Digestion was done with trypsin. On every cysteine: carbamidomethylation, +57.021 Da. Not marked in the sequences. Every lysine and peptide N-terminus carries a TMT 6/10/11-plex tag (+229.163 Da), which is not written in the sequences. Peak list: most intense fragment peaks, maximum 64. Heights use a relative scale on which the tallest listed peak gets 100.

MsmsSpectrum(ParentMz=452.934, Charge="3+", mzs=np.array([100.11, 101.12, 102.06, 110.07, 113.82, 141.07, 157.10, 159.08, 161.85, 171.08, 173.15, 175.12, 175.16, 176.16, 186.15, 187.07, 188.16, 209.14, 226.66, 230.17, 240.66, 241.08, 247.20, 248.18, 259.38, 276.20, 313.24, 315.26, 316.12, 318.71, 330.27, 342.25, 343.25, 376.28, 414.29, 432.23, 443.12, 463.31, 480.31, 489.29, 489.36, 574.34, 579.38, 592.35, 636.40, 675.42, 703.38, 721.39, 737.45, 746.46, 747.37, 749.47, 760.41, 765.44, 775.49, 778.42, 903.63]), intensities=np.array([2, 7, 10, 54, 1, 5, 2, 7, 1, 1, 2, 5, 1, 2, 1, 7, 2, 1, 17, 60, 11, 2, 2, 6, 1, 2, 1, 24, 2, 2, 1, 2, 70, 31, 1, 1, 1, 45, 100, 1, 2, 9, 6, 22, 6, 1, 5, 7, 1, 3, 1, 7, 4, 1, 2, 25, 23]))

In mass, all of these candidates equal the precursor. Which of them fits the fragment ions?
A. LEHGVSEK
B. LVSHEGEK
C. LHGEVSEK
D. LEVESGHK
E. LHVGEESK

LHVGEESK, choice E.

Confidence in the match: 0.99
Peak identities: 102.06 -> imm E; 110.07 -> imm H; 157.10 -> int VG; 159.08 -> int GE-CO; 187.07 -> int GE; 230.17 -> cleaved tag; 240.66 -> b(2)(2+); 315.26 -> a(1); 316.12 -> int GEE; 318.71 -> b(4)(2+); 343.25 -> b(1); 376.28 -> y(1); 463.31 -> y(2); 480.31 -> b(2); 574.34 -> y(3)-H2O; 579.38 -> b(3); 592.35 -> y(3); 636.40 -> b(4); 703.38 -> y(4)-H2O; 721.39 -> y(4); 737.45 -> a(5); 760.41 -> y(5)-H2O; 765.44 -> b(5); 778.42 -> y(5)